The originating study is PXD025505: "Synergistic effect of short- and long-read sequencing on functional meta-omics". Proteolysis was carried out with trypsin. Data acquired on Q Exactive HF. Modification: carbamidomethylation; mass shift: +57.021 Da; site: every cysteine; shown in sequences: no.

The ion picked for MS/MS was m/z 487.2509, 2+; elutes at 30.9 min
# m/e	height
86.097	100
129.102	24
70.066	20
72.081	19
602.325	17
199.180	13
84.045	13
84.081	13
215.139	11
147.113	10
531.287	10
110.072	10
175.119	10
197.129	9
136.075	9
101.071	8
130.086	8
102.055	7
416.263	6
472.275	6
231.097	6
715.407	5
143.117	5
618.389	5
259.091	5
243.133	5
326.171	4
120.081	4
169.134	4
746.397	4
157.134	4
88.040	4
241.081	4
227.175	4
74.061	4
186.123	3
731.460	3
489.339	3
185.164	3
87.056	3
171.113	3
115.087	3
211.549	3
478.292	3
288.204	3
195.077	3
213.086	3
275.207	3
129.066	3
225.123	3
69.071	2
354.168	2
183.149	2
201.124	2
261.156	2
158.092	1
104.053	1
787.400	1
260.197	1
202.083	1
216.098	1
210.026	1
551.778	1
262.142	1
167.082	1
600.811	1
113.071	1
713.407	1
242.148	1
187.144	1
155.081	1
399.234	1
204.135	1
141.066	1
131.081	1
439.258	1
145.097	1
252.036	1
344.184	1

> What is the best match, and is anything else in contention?
1) EEIADQIR: 0.99

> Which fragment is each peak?
imm(E-H2O) at 84.045 | imm(L/I) at 86.097 | imm(D) at 88.040 | imm(Q) at 101.071 | a1 at 102.055 | y1-NH3 at 158.092 | y1 at 175.119 | a2 at 231.097 | b2-H2O at 241.081 | b2 at 259.091 | y2 at 288.204 | a3 at 344.184 | b3-H2O at 354.168 | y3-NH3 at 399.234 | y3 at 416.263 | y4 at 531.287 | y5 at 602.325 | y6 at 715.407

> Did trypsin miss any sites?
No missed sites.

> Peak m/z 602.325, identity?
The peak at m/z 602.325 is y5: the last 5 residues (ADQIR), charge 1+.

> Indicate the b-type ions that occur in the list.
b2.

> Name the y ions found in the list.
y1, y2, y3, y4, y5 and y6.